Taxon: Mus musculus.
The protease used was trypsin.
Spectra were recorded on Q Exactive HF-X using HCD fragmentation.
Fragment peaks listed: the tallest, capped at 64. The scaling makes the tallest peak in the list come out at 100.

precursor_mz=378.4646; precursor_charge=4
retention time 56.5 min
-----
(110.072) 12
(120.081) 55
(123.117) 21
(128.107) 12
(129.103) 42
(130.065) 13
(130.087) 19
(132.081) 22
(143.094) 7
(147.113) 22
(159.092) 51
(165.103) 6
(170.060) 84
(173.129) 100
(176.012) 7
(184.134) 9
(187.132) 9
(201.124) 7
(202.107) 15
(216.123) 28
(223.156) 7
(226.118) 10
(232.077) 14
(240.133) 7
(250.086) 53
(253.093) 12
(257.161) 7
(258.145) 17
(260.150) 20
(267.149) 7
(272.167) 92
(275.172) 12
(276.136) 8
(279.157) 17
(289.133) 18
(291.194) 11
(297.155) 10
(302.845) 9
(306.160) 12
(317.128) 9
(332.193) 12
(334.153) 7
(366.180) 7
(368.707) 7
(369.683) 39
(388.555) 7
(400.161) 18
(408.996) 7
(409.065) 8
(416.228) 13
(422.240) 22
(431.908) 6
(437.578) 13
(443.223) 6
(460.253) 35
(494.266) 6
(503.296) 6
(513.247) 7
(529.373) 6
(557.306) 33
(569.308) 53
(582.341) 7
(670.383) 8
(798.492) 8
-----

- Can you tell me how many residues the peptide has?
  Residues: 13.

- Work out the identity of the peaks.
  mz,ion
110.072,imm. H
120.081,imm. F
129.103,y1-H2O
130.087,y1-NH3
147.113,y1
173.129,a2
201.124,b2
279.157,y5²⁺
297.155,internal-PQA
332.193,y3
366.180,internal-DHI
388.555,y10³⁺
400.161,internal-FDH
437.578,y11³⁺
443.223,y4-NH3
460.253,y4
513.247,internal-IFDH
557.306,y5
582.341,y10²⁺
670.383,y6
798.492,y7

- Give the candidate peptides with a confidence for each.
  SIFDHIKLPQANK, probability 0.99

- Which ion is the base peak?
  m/z 173.129 represents a2, namely the first 2 residues (SI), charge 1+, minus CO.

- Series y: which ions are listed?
  y1, y3, y4, y5, y6, y7, y10 and y11.